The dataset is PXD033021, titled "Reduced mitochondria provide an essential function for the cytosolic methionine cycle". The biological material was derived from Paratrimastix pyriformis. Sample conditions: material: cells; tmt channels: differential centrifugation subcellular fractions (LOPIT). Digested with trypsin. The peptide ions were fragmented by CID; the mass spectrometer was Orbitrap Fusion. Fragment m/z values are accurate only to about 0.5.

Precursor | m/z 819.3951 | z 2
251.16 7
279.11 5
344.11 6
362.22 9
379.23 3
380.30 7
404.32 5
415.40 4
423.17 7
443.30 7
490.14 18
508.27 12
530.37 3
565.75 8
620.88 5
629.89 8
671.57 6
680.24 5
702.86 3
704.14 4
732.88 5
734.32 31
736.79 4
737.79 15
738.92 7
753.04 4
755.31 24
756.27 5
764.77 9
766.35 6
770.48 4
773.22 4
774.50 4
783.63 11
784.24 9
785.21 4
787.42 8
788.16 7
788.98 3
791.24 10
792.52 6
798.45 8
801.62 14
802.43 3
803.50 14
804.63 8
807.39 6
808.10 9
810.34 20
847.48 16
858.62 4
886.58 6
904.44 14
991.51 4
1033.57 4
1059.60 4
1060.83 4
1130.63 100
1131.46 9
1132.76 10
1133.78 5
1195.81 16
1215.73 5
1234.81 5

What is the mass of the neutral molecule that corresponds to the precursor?
Computed: 1636.776 Da. Method: (m/z − 1.00728) × 2.

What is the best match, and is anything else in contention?
1. DYTQPGELPDVTFR	almost certain, 99%

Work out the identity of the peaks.
251.16 (a2) | 279.11 (b2) | 362.22 (b3-18) | 380.30 (b3) | 423.17 (y3) | 490.14 (b4-18) | 508.27 (b4) | 629.89 (y11^2) | 734.32 (y6) | 791.24 (b7) | 810.34 (precursor-18^2) | 847.48 (y7) | 904.44 (b8) | 1033.57 (y9) | 1130.63 (y10) | 1131.46 (y10+i)

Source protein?
Membrane-associated protein (PAPYR_1043, A0ABQ8UVC9), residues 259 to 272.

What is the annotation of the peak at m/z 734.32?
Peak at m/z 734.32, assigned y6: the last 6 residues (PDVTFR), charge 1+.

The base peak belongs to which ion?
Identity of m/z 1130.63: y10 - the last 10 residues (PGELPDVTFR), charge 1+.